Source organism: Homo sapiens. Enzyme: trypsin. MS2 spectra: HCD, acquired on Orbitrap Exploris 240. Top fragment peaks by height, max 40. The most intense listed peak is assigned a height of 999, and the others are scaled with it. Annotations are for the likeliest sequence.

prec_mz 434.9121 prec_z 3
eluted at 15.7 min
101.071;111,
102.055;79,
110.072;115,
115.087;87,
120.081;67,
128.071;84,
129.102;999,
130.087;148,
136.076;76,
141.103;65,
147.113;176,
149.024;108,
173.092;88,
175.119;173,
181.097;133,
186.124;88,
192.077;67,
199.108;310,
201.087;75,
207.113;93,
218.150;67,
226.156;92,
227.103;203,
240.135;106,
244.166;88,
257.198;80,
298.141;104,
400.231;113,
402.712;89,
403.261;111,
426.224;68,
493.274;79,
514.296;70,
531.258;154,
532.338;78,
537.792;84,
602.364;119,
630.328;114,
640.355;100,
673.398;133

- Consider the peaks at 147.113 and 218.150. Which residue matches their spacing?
  The gap is 71.037, which matches alanine (A), residue mass 71.037.

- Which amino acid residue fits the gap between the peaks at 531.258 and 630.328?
  The residue matching the gap of 99.070 is valine (V), residue mass 99.068.

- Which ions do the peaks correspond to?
  y1 at 147.113; y2 at 218.150; y4 at 403.261; y6 at 602.364; y7 at 673.398; b5 at 531.258; b6 at 630.328; y1-H2O at 129.102; y1-NH3 at 130.087; y5-NH3 at 514.296; immonium Q at 101.071; immonium E at 102.055

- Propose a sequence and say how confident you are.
  KAMEAVAAQGKAK
Assignment confidence: 99%

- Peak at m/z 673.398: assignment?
  The ion y7 gives the peak at m/z 673.398; it corresponds to the last 7 residues (AAQGKAK), charge 1+.

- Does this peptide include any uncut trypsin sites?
  Number missed: 2, directly after K1 and K11.

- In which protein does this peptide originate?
  Phosphoglycerate mutase 2 (PGAM2, P15259), residues 241 to 253 (shared; other genes: 1).

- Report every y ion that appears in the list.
  y1, y2, y4, y6 and y7.